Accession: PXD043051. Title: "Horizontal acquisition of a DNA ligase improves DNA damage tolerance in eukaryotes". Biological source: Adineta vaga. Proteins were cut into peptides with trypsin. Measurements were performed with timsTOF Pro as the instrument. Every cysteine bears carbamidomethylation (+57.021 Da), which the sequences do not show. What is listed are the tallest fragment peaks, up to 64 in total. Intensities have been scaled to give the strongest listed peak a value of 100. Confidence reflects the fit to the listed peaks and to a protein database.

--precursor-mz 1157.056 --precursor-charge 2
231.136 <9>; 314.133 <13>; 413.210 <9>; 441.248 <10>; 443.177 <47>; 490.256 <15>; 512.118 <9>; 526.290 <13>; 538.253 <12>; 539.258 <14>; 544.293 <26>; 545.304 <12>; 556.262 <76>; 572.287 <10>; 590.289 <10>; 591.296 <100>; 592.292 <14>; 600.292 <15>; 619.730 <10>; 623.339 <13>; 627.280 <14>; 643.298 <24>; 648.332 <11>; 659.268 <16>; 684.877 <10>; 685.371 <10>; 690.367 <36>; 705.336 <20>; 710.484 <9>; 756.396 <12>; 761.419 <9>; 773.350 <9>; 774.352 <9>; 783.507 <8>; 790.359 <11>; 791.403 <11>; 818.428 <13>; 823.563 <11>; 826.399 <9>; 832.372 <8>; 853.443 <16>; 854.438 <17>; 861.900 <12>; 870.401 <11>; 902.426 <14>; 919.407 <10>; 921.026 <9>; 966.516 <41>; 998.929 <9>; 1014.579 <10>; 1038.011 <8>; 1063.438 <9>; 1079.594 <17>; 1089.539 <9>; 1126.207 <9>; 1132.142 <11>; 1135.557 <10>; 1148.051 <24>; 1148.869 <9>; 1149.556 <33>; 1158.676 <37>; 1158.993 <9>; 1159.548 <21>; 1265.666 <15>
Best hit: SPEELSFEEGEILYVTDDIK
Confidence: very high, 99%
Explained intensity: 43%
Bond coverage: 13 of 19
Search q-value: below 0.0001
Source protein: Osteoclast-stimulating factor 1 (XAT740_LOCUS30549, A0A815G244)
Location: 33-52
Ions assigned:
231.136 <9> "none"; 314.133 <13> "b3"; 413.210 <9> "none"; 441.248 <10> "none"; 443.177 <47> "b4"; 490.256 <15> "y4"; 512.118 <9> "none"; 526.290 <13> "none"; 538.253 <12> "b5-H2O"; 539.258 <14> "none"; 544.293 <26> "none"; 545.304 <12> "none"; 556.262 <76> "b5"; 572.287 <10> "none"; 590.289 <10> "none"; 591.296 <100> "y5"; 592.292 <14> "none"; 600.292 <15> "none"; 619.730 <10> "none"; 623.339 <13> "none"; 627.280 <14> "none"; 643.298 <24> "b6"; 648.332 <11> "none"; 659.268 <16> "none"; 684.877 <10> "none"; 685.371 <10> "none"; 690.367 <36> "y6"; 705.336 <20> "none"; 710.484 <9> "none"; 756.396 <12> "none"; 761.419 <9> "none"; 773.350 <9> "none"; 774.352 <9> "none"; 783.507 <8> "none"; 790.359 <11> "b7"; 791.403 <11> "none"; 818.428 <13> "none"; 823.563 <11> "none"; 826.399 <9> "none"; 832.372 <8> "none"; 853.443 <16> "y7"; 854.438 <17> "none"; 861.900 <12> "none"; 870.401 <11> "none"; 902.426 <14> "none"; 919.407 <10> "b8"; 921.026 <9> "none"; 966.516 <41> "y8"; 998.929 <9> "none"; 1014.579 <10> "none"; 1038.011 <8> "none"; 1063.438 <9> "none"; 1079.594 <17> "y9"; 1089.539 <9> "none"; 1126.207 <9> "none"; 1132.142 <11> "none"; 1135.557 <10> "none"; 1148.051 <24> "precursor-H2O²⁺"; 1148.869 <9> "none"; 1149.556 <33> "none"; 1158.676 <37> "none"; 1158.993 <9> "none"; 1159.548 <21> "none"; 1265.666 <15> "y11"